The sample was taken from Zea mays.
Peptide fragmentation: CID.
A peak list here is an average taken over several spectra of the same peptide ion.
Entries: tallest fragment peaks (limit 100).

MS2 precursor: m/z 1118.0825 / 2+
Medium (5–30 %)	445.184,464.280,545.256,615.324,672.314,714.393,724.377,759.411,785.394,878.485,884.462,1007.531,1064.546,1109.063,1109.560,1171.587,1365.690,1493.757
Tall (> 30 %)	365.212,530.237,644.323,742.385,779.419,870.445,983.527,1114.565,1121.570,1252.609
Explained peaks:
  365.21 y3 +FAK
  464.28 y4 +V
  779.42 y7 +SDL
  878.49 y8 +V
  1007.53 y9 +E
  1064.55 y10 +G
  1121.57 y11 +G
  1252.61 y12 +M
  1365.69 y13 +L
  1493.76 y14 +Q
  530.24 b5
  742.39 b7 +LV
  870.45 b8 +Q
  983.53 b9 +L
  1114.57 b10 +M
  1171.59 b11 +G
  724.38 b7-H2O
  714.39 a7
  1109.06 parent-H2O++
  1109.56 parent-NH3++
  445.18 internal-SDEL
Best candidate: VVSDELVQLMGGEVSDLVFAK
Certainty: confident, 99%
Other possibilities: n/a
PTMs: none
Explained intensity: 86%
Stretches of unproven order: V1-E5, L6-V7, S15-L17, F19-K21